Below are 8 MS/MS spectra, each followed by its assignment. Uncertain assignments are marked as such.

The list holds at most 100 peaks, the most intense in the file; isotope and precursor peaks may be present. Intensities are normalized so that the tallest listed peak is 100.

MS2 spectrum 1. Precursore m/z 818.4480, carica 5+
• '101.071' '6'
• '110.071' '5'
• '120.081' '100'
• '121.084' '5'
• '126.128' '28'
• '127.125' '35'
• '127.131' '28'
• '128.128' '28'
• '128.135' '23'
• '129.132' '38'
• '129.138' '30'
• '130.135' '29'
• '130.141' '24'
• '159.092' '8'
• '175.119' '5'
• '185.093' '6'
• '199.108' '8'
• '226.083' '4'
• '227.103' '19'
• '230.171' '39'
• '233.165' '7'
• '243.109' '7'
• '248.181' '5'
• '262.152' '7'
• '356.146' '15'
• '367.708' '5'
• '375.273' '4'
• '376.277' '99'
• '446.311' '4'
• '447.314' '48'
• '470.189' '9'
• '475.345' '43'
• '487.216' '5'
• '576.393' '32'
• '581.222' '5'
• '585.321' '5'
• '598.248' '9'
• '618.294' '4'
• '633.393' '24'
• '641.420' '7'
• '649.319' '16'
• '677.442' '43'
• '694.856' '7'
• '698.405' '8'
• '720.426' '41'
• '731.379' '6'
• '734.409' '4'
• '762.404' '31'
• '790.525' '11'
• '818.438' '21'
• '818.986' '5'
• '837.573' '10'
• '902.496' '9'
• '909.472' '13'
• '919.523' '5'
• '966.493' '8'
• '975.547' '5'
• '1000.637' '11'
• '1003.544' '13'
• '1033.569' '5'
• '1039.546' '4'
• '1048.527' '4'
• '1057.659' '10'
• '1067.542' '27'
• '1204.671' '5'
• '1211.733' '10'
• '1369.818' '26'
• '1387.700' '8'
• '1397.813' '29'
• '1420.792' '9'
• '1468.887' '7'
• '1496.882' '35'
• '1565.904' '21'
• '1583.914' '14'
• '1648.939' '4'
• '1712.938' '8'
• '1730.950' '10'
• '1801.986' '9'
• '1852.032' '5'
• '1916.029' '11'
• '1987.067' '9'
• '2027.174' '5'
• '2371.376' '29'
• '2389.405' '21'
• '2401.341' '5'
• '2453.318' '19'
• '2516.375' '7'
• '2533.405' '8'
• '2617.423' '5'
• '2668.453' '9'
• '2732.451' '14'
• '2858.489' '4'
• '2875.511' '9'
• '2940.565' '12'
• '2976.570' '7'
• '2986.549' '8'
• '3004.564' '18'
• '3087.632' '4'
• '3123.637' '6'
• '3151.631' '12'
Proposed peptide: (tmt)-LK(tmt)HYGPGWVSM(ox)ANAGK(tmt)DTN(deam)GSQFFITTVK(tmt) (0.80); or (tmt)-LK(tmt)HYGPGWVSM(ox)ANAGK(tmt)DTNGSQ(deam)FFITTVK(tmt) (0.10)
Species: Homo sapiens
Interpreted peaks, assuming the first: 101.071 imm Q | 110.071 imm H | 120.081 imm F | 121.084 imm F 13C | 126.128 reporter | 127.125 reporter | 127.131 reporter | 128.128 reporter | 128.135 reporter | 129.132 reporter | 129.138 reporter | 130.135 reporter | 130.141 reporter | 159.092 imm W | 230.171 cleaved tag | 243.109 NAG internal | 376.277 y1 | 475.345 y2 | 576.393 y3 | 677.442 y4 | 790.525 y5 | 837.573 b3 | 1000.637 b4 | 1057.659 b5 | 1211.733 b7 | 1369.818 a8 | 1397.813 b8 | 1468.887 a9 | 1496.882 b9 | 1565.904 b10-H2O | 1583.914 b10 | 1712.938 b11-H2O | 1730.950 b11 | 1801.986 b12 | 1852.032 b13-CH4SO | 1916.029 b13 | 1987.067 b14 | 2401.341 b16 | 2516.375 b17 | 2617.423 b18 | 2668.453 b19-CH4SO | 2732.451 b19 | 2858.489 b21-H2O | 2940.565 b22-CH4SO | 2976.570 a22 | 2986.549 b22-H2O | 3004.564 b22 | 3087.632 b23-CH4SO | 3123.637 a23 | 3151.631 b23

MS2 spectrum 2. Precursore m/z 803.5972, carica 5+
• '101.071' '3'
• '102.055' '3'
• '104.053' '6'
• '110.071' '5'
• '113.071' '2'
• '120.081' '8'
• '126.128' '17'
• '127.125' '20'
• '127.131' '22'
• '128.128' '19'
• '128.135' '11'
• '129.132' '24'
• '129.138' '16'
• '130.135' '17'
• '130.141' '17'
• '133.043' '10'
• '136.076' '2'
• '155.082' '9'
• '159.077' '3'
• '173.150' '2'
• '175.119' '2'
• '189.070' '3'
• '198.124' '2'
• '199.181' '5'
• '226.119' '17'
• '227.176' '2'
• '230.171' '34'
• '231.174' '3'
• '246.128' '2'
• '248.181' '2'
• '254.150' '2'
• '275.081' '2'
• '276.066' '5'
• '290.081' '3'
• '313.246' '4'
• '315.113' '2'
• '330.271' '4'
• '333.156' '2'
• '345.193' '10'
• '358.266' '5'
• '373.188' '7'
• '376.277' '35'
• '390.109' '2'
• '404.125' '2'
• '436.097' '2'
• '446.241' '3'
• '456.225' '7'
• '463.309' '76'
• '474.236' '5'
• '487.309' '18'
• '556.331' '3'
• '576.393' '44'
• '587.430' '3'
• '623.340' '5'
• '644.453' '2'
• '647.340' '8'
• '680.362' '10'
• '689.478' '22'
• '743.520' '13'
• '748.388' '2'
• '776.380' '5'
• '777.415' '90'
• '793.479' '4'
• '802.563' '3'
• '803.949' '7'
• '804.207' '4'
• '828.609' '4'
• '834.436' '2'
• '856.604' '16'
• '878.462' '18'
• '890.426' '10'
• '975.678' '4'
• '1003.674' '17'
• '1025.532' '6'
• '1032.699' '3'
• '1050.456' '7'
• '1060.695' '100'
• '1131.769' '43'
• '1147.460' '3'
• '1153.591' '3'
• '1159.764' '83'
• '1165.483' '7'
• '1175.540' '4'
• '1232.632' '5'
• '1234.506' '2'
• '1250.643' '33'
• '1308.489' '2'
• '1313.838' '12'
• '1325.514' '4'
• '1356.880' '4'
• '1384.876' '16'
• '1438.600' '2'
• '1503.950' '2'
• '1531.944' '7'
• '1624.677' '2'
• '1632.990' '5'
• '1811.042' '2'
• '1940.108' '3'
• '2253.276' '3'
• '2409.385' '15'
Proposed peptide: (tmt)-KEC(cam)ENC(cam)DC(cam)LQGFQLTHSLGGGTGSGMGTLLISK(tmt) (0.85)
Calculated monoisotopic mass: 4012.9521 Da; Species: Homo sapiens
Interpreted peaks: 101.071 imm Q | 102.055 imm E | 104.053 imm M | 110.071 imm H | 120.081 imm F | 126.128 reporter | 127.125 reporter | 127.131 reporter | 128.128 reporter | 128.135 reporter | 129.132 reporter | 129.138 reporter | 130.135 reporter | 130.141 reporter | 133.043 imm C(cam) | 230.171 cleaved tag | 231.174 cleaved tag 13C | 330.271 a1 | 333.156 QGF internal | 358.266 b1 | 376.277 y1 | 390.109 NC(cam)D internal | 404.125 C(cam)EN internal | 436.097 C(cam)DC(cam) internal | 446.241 LQGF internal | 463.309 y2 | 487.309 b2 | 576.393 y3 | 647.340 b3 | 689.478 y4 | 748.388 a4 | 776.380 b4 | 890.426 b5 | 1050.456 b6 | 1165.483 b7 | 1308.489 b8-NH3 | 1325.514 b8 | 1438.600 b9

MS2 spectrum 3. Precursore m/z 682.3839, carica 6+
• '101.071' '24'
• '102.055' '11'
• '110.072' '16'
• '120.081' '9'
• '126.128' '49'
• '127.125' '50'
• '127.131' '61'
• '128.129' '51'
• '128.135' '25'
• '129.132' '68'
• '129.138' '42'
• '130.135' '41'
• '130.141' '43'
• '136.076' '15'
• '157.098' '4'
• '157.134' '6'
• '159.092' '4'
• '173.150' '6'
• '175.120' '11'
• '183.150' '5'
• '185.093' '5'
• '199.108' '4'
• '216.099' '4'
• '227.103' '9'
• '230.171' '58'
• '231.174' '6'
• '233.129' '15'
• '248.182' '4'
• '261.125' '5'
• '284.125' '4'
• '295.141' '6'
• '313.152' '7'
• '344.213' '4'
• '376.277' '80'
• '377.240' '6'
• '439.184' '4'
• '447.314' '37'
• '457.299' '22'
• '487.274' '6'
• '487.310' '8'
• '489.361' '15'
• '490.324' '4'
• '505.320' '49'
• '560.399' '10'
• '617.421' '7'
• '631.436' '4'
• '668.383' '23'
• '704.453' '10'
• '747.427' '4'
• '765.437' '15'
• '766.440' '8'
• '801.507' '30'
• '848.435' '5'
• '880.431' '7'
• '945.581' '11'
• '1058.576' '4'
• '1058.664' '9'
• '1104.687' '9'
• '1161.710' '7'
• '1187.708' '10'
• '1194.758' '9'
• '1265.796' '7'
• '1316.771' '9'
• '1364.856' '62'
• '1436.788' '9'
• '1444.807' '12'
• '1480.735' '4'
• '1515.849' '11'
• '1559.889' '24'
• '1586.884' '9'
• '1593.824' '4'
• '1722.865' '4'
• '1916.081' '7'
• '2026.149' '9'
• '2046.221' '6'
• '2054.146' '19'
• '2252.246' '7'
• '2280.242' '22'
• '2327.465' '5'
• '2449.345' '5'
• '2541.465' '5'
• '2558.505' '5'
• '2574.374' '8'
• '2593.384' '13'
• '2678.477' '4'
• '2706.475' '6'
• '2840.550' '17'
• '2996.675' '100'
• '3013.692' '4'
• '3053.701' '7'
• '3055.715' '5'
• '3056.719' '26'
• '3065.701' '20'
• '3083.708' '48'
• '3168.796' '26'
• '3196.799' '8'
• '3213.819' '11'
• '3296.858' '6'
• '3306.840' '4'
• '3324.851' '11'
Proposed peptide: (tmt)-FLQEK(tmt)GPSVDWGK(tmt)IQRPPEDSIQPYEK(tmt) selected as M+1 (0.90)
Calculated monoisotopic mass: 4087.2554 Da; Species: Homo sapiens
Interpreted peaks: 101.071 imm Q | 102.055 imm E | 120.081 imm F | 126.128 reporter | 127.125 reporter | 127.131 reporter | 128.129 reporter | 128.135 reporter | 129.132 reporter | 129.138 reporter | 130.135 reporter | 130.141 reporter | 136.076 imm Y | 159.092 imm W | 230.171 cleaved tag | 231.174 cleaved tag 13C | 376.277 y1 | 377.240 b1 | 439.184 PPED internal | 487.310 y2-H2O | 490.324 b2 | 505.320 y2 | 668.383 y3 | 747.427 b4 | 765.437 y4 | 766.440 y4 13C | 1104.687 b5 | 1161.710 b6 | 1559.889 b10 | 3065.701 b21-NH3 | 3306.840 b23-NH3 | 3324.851 y23-NH3

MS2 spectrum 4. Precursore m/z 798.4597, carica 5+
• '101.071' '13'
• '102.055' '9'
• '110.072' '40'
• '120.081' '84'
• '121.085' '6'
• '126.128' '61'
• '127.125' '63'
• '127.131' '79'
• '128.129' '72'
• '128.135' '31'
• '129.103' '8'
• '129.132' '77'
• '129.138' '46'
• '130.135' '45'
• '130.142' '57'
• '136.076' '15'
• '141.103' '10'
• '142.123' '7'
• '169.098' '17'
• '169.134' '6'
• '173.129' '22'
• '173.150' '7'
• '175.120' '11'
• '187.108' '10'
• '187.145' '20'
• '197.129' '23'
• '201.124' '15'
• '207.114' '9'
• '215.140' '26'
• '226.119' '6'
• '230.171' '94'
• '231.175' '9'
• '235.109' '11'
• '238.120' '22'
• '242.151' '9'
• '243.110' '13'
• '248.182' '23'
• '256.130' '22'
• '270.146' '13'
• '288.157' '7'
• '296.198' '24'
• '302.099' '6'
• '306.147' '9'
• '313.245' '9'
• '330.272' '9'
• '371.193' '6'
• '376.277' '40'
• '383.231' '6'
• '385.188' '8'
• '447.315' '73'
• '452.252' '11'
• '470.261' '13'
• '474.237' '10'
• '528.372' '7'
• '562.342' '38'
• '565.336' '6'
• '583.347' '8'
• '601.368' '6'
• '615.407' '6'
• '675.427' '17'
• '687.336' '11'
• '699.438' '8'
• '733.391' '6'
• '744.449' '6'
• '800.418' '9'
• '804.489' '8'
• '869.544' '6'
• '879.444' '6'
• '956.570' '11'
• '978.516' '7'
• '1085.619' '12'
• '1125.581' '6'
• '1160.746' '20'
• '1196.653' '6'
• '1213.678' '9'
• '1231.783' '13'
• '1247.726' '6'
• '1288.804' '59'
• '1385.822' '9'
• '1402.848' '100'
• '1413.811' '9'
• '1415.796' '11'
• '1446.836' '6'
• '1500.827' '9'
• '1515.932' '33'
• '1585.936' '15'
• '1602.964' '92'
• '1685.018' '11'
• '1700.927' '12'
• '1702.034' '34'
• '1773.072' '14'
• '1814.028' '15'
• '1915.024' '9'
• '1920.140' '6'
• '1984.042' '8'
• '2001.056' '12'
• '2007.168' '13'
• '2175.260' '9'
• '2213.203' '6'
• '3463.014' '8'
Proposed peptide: LTVSSLQESGLK(tmt)VNQPASFAVSLNGAK(tmt)GAIDAK(tmt) (0.99)
Calculated monoisotopic mass: 3987.2613 Da; Species: Homo sapiens
Interpreted peaks: 101.071 imm Q | 102.055 imm E | 120.081 imm F | 121.085 imm F 13C | 126.128 reporter | 127.125 reporter | 127.131 reporter | 128.129 reporter | 128.135 reporter | 129.132 reporter | 129.138 reporter | 130.135 reporter | 130.142 reporter | 141.103 PA-CO internal | 169.098 PA internal | 173.129 TV-CO internal | 187.108 VS internal | 187.145 a2 | 197.129 b2-H2O | 201.124 TV internal | 207.114 SF-CO internal | 215.140 b2 | 226.119 QP internal | 230.171 cleaved tag | 231.175 cleaved tag 13C | 235.109 SF internal | 238.120 PAS-H2O internal | 242.151 LQ internal | 243.110 NQ internal | 256.130 PAS internal | 270.146 TVS-H2O internal | 288.157 TVS internal | 296.198 b3-H2O | 306.147 ASF internal | 371.193 LQE internal | 376.277 y1 | 383.231 b4-H2O | 447.315 y2 | 470.261 b5-H2O | 474.237 PASFA internal | 528.372 GLK(tmt) internal | 562.342 y3 | 583.347 b6-H2O | 615.407 SGLK(tmt) internal | 675.427 y4 | 699.438 K(tmt)VNQ internal | 1160.746 y7 | 1231.783 y8 | 1288.804 y9 | 1385.822 y10-NH3 | 1402.848 y10 | 1515.932 y11 | 1585.936 y12-NH3 | 1602.964 y12 | 1685.018 y13-NH3 | 1702.034 y13 | 1773.072 y14 | 1814.028 b15 | 1920.140 y15 | 2007.168 y16 | 2175.260 y18

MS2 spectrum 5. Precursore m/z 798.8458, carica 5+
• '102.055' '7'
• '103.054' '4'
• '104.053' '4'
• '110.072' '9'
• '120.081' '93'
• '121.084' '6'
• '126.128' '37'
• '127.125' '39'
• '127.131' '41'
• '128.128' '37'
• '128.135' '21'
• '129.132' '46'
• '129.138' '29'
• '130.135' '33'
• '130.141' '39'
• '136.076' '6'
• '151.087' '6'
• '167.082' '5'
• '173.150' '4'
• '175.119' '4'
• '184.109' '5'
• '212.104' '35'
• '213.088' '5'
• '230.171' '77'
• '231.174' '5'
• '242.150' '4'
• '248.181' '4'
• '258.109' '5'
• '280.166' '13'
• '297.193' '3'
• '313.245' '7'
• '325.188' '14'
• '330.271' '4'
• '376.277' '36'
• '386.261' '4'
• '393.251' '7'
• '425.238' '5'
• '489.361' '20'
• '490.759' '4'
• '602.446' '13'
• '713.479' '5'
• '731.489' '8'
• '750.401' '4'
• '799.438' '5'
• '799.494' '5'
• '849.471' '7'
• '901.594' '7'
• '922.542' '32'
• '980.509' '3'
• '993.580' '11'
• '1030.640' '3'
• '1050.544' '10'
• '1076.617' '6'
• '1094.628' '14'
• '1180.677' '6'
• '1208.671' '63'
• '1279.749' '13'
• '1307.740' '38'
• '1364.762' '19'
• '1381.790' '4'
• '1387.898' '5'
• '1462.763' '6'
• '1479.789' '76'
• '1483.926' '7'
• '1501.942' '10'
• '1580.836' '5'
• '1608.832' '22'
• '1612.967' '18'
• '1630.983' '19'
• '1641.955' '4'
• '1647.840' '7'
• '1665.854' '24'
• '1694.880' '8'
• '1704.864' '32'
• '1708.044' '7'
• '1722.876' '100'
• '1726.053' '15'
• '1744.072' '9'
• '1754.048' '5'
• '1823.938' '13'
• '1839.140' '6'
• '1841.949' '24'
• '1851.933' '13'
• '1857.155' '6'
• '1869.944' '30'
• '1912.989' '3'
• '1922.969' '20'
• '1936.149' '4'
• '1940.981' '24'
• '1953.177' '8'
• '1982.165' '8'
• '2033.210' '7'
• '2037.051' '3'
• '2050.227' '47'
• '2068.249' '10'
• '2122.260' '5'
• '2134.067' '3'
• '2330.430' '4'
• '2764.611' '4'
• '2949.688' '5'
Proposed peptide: no reliable match

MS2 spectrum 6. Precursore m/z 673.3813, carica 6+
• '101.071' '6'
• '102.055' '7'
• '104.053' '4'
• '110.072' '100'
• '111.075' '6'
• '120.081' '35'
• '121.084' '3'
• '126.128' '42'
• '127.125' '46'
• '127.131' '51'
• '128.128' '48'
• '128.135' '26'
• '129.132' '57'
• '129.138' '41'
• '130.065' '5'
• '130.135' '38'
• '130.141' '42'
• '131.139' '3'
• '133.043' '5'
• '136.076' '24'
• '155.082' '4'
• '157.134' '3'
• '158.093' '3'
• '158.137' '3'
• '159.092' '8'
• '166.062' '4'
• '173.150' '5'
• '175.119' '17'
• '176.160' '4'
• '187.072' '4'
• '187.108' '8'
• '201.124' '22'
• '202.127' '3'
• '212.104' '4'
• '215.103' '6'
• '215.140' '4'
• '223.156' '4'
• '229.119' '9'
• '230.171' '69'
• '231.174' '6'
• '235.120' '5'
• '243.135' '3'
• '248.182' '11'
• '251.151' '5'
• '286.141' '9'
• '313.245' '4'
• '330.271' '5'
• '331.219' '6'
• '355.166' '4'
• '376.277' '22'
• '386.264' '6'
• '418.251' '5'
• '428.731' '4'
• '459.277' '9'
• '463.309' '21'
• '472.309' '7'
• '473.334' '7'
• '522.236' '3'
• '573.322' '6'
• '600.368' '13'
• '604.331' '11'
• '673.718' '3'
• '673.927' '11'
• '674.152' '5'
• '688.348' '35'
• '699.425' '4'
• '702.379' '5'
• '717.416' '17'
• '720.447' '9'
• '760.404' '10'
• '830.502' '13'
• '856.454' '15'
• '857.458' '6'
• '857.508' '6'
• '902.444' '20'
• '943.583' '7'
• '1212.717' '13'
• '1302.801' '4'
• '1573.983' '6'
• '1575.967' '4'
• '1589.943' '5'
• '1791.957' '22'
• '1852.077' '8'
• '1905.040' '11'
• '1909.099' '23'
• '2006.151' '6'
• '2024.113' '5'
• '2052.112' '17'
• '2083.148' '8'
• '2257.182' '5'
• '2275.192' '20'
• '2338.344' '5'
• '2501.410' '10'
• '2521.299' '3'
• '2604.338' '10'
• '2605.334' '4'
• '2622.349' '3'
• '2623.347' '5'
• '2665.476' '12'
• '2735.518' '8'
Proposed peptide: (tmt)-STWLILHHK(tmt)VYDLTK(tmt)FLEEHPGGEEVLR selected as M+1 (0.90)
Calculated monoisotopic mass: 4033.2398 Da; Species: Homo sapiens
Interpreted peaks: 102.055 imm E | 110.072 imm H | 111.075 imm H 13C | 120.081 imm F | 121.084 imm F 13C | 126.128 reporter | 127.125 reporter | 127.131 reporter | 128.128 reporter | 128.135 reporter | 129.132 reporter | 129.138 reporter | 130.135 reporter | 130.141 reporter | 131.139 reporter | 136.076 imm Y | 158.093 y1-NH3 | 159.092 imm W | 175.119 y1 | 212.104 PGG internal | 230.171 cleaved tag | 231.174 cleaved tag 13C | 418.251 b2 | 428.731 y8++ | 604.331 b3 | 702.379 y6 | 717.416 b4 | 830.502 b5 | 856.454 y8 | 857.458 y8 13C | 943.583 b6 | 2083.148 y16

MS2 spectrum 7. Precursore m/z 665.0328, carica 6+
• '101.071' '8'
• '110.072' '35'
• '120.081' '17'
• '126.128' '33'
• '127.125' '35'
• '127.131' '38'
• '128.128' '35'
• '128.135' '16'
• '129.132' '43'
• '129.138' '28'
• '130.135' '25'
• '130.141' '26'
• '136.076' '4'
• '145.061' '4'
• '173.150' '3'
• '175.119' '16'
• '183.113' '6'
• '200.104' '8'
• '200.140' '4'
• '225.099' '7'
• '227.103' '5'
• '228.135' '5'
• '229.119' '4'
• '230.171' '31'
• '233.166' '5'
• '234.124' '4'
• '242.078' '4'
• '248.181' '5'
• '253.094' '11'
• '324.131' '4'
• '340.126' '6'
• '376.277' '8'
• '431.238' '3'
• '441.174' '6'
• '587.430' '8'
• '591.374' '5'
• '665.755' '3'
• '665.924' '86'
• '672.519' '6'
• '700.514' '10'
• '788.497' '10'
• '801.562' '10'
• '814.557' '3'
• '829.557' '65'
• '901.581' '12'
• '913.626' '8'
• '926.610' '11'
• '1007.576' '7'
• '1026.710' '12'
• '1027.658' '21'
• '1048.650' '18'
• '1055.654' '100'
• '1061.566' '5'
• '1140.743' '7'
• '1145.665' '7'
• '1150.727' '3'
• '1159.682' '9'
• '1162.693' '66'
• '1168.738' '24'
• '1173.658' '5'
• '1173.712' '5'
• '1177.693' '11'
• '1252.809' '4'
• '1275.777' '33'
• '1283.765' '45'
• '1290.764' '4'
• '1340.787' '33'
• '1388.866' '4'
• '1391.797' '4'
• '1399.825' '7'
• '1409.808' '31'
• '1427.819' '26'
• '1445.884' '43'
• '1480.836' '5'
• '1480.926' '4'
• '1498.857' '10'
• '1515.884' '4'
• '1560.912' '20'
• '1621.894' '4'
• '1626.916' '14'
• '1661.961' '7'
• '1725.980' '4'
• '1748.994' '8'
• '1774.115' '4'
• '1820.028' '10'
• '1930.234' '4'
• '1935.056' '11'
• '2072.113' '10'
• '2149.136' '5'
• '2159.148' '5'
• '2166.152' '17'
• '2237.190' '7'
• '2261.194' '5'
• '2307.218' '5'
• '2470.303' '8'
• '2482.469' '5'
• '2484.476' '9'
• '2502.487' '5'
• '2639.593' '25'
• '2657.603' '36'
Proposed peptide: (tmt)-K(tmt)IEPELDGSAQVTSHDASTN(deam)GLINFIK(tmt)QQR (0.99)
Calculated monoisotopic mass: 3984.1525 Da; Species: Homo sapiens
Interpreted peaks: 101.071 imm Q | 110.072 imm H | 120.081 imm F | 126.128 reporter | 127.125 reporter | 127.131 reporter | 128.128 reporter | 128.135 reporter | 129.132 reporter | 129.138 reporter | 130.135 reporter | 130.141 reporter | 145.061 GS internal | 175.119 y1 | 200.104 AQ internal | 200.140 QV-CO internal | 225.099 SH internal | 227.103 EP internal | 228.135 QV internal | 229.119 LD internal | 230.171 cleaved tag | 253.094 HD internal | 324.131 HDA internal | 340.126 SHD internal | 431.238 y3 | 441.174 TSHD internal | 587.430 b1 | 672.519 a2 | 700.514 b2 | 788.497 y4 | 801.562 a3 | 829.557 b3 | 901.581 y5 | 926.610 b4 | 1027.658 a5 | 1048.650 y6 | 1055.654 b5 | 1140.743 a6 | 1145.665 y7-NH3 | 1150.727 b6-H2O | 1162.693 y7 | 1168.738 b6 | 1275.777 y8 | 1283.765 b7 | 1340.787 b8 | 1388.866 y9 | 1399.825 a9 | 1409.808 b9-H2O | 1427.819 b9 | 1445.884 y10 | 1480.836 b10-H2O | 1498.857 b10 | 1560.912 y11 | 1626.916 b11 | 1661.961 y12 | 1725.980 b12 | 1748.994 y13 | 1820.028 y14 | 1935.056 y15 | 2072.113 y16 | 2149.136 b16-NH3 | 2159.148 y17 | 2166.152 b16 | 2237.190 b17 | 2470.303 y20-NH3

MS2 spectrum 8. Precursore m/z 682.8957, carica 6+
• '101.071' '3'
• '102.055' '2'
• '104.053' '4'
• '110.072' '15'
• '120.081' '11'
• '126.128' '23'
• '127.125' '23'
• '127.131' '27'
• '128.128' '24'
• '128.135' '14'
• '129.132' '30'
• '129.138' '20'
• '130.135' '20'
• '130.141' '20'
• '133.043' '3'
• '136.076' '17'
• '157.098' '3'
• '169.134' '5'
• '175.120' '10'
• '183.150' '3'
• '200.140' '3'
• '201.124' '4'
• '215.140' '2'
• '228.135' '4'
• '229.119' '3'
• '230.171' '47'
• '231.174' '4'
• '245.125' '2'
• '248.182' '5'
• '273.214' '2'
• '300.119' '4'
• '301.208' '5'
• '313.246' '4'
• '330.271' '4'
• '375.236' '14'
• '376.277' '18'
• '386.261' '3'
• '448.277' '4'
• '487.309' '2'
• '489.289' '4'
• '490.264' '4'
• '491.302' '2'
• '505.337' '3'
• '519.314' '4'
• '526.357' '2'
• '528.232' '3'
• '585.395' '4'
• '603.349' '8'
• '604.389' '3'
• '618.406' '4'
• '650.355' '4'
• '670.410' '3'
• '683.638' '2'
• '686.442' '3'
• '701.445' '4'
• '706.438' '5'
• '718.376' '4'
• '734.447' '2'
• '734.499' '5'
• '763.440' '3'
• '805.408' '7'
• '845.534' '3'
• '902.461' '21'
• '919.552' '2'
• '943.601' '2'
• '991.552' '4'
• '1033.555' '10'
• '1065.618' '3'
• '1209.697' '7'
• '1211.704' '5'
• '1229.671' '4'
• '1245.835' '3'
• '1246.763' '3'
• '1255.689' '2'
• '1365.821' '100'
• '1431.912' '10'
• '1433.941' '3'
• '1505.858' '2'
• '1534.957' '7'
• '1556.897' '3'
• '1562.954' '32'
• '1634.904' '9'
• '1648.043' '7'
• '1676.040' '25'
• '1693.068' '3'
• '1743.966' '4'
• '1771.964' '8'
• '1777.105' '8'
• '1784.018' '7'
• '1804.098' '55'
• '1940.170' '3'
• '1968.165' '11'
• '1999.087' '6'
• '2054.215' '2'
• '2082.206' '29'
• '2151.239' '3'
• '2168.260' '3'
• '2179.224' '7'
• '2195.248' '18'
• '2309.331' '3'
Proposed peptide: (tmt)-FK(tmt)PGK(tmt)WMIQYNNLNLK(tmt)TPVPSDIDISR selected as M+1 (0.98)
Calculated monoisotopic mass: 4090.3213 Da; Species: Homo sapiens
Interpreted peaks: 101.071 imm Q | 104.053 imm M | 120.081 imm F | 126.128 reporter | 127.125 reporter | 127.131 reporter | 128.128 reporter | 128.135 reporter | 129.132 reporter | 129.138 reporter | 130.135 reporter | 130.141 reporter | 136.076 imm Y | 175.120 y1 | 230.171 cleaved tag | 231.174 cleaved tag 13C | 245.125 y2-NH3 | 300.119 PSD internal | 375.236 y3 | 490.264 y4 | 528.232 PSDID internal | 585.395 NLK(tmt) internal | 603.349 y5 | 686.442 NLK(tmt)T internal | 718.376 y6 | 734.499 b2 | 805.408 y7 | 902.461 y8 | 1245.835 b5 | 1431.912 b6 | 1534.957 a7 | 1556.897 y12 | 1562.954 b7 | 1648.043 a8 | 1676.040 b8 | 1784.018 y14 | 1804.098 b9 | 2195.248 b12

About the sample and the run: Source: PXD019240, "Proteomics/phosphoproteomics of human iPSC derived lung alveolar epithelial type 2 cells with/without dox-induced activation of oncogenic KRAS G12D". Organism(s): Homo sapiens. Enzyme: trypsin. Measurements were performed with Q Exactive HF-X as the instrument. Where isotope peaks gave a fragment's charge, it was converted to its singly charged m/z.